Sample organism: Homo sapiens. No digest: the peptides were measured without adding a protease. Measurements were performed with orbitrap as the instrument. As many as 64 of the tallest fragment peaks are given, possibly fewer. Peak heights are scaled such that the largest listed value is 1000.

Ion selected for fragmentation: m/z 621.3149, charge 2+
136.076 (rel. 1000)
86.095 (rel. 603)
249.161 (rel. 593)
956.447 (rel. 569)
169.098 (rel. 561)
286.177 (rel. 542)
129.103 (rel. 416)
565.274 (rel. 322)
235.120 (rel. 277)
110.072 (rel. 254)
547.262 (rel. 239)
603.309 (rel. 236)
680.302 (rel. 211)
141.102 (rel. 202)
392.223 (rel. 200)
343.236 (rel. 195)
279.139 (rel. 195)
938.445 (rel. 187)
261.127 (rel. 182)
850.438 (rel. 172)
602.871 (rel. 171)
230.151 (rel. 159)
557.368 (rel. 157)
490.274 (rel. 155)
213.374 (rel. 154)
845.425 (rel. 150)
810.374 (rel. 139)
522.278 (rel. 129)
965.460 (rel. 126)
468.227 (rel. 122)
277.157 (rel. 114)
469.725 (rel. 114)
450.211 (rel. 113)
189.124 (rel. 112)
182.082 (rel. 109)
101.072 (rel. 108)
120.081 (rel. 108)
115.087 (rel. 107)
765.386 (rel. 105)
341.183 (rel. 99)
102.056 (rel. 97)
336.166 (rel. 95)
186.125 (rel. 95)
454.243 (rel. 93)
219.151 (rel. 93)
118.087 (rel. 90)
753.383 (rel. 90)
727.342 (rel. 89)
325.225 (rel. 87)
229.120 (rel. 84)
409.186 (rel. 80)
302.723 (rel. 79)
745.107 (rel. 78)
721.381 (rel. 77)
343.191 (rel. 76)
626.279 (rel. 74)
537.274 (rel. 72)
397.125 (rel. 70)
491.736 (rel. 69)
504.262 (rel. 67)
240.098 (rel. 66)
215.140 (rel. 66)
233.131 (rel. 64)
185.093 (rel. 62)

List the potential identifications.
1. YLDPHTTQPAV (0.99)

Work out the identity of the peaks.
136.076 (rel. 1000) Y immonium
86.095 (rel. 603) L/I immonium
249.161 (rel. 593) a2
956.447 (rel. 569) b8
169.098 (rel. 561) int. PA
286.177 (rel. 542) y3
129.103 (rel. 416) ?
565.274 (rel. 322) int. PHTTQ
235.120 (rel. 277) int. PH
110.072 (rel. 254) H immonium
547.262 (rel. 239) ?
603.309 (rel. 236) ?
680.302 (rel. 211) ?
141.102 (rel. 202) int. PA-CO
392.223 (rel. 200) ?
343.236 (rel. 195) ?
279.139 (rel. 195) ?
938.445 (rel. 187) b8-H2O
261.127 (rel. 182) ?
850.438 (rel. 172) y8
602.871 (rel. 171) ?
230.151 (rel. 159) ?
557.368 (rel. 157) ?
490.274 (rel. 155) ?
213.374 (rel. 154) ?
845.425 (rel. 150) ?
810.374 (rel. 139) b7-H2O
522.278 (rel. 129) ?
965.460 (rel. 126) y9
468.227 (rel. 122) ?
277.157 (rel. 114) b2
469.725 (rel. 114) b8-H2O^2
450.211 (rel. 113) ?
189.124 (rel. 112) y2
182.082 (rel. 109) ?
101.072 (rel. 108) Q immonium
120.081 (rel. 108) ?
115.087 (rel. 107) ?
765.386 (rel. 105) ?
341.183 (rel. 99) ?
102.056 (rel. 97) ?
336.166 (rel. 95) int. PHT
186.125 (rel. 95) ?
454.243 (rel. 93) ?
219.151 (rel. 93) ?
118.087 (rel. 90) y1
753.383 (rel. 90) y7
727.342 (rel. 89) b6
325.225 (rel. 87) ?
229.120 (rel. 84) int. LD
409.186 (rel. 80) ?
302.723 (rel. 79) ?
745.107 (rel. 78) ?
721.381 (rel. 77) ?
343.191 (rel. 76) ?
626.279 (rel. 74) ?
537.274 (rel. 72) ?
397.125 (rel. 70) ?
491.736 (rel. 69) ?
504.262 (rel. 67) ?
240.098 (rel. 66) ?
215.140 (rel. 66) ?
233.131 (rel. 64) ?
185.093 (rel. 62) ?

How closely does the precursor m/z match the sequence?
Taking 621.3117 as the calculated m/z, the error equals +5.2 ppm.

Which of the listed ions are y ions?
y1, y2, y3, y7, y8 and y9.

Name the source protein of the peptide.
Cysteine protease ATG4B (ATG4B, Q9Y4P1), residues 276 to 286.